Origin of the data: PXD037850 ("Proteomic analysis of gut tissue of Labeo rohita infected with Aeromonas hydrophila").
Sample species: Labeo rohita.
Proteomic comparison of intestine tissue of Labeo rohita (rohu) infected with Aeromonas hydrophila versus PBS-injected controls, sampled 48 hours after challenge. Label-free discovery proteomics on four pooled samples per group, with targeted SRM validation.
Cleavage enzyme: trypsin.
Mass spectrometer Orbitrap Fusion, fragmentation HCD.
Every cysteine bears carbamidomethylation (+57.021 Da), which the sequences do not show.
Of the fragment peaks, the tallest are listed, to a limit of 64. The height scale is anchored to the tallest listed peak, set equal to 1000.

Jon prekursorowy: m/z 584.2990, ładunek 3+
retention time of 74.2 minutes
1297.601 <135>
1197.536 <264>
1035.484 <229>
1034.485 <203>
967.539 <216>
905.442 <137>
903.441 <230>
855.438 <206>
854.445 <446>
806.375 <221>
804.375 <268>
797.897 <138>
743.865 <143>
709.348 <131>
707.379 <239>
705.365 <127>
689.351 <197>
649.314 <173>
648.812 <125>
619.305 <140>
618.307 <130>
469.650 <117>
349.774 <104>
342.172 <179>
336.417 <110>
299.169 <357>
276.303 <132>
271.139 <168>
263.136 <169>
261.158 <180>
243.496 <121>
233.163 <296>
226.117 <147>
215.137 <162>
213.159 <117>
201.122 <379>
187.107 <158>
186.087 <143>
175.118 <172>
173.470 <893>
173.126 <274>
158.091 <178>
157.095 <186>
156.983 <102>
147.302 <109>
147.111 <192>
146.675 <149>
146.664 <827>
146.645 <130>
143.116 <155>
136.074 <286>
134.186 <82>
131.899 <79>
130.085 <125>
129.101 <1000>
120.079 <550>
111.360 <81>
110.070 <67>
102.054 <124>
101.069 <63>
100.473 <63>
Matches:
- GVNAIVYMVDAADREK, secure, 99%
Modifications: none | Formula: C75H123N21O25S | Intensity explained: 36% | Cleavages seen: 11 of 15 | Measured neutral mass: 1749.875 Da | Residues the ladder does not order: G1-V2, A12-E15
Identified fragments: 102.054: immonium E; 129.101: a2; 130.085: y1-17; 136.074: immonium Y; 147.111: y1; 157.095: b2; 271.139: b3; 299.169: int NAI; 342.172: b4; 618.307: y5; 648.812: y11^2+; 649.314: y11^2+ isotope; 689.351: y6; 705.365: y12^2+; 797.897: y14^2+; 804.375: y7; 903.441: y8; 1034.485: y9; 1035.484: y9 isotope; 1197.536: y10